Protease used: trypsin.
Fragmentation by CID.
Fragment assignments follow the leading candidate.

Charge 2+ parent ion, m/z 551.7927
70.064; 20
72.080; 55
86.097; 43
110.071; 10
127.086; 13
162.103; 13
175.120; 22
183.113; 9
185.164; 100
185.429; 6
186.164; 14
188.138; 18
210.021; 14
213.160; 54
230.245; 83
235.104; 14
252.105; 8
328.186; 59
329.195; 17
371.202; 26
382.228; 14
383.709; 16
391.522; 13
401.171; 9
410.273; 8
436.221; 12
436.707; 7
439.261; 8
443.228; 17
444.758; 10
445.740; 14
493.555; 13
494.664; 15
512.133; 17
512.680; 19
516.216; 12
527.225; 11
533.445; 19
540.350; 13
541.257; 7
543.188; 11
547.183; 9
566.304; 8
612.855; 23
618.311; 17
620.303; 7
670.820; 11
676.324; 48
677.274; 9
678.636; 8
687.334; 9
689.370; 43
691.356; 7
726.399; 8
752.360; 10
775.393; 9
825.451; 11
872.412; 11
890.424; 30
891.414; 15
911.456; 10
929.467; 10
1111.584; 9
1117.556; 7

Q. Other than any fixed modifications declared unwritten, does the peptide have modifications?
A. No reportable modification.

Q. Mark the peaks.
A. [(175.120, "y1+ +R"), (676.324, "y6+"), (775.393, "y7+ +V"), (890.424, "y8+ +D"), (213.160, "b2+ +VL"), (328.186, "b3+ +D"), (726.399, "b7+"), (872.412, "y8-H2O+"), (436.707, "y8-H2O++"), (185.164, "a2+"), (72.080, "imm. V"), (86.097, "imm. L/I")]

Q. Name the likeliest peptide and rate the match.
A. VLDVGELSDR (high, 99%)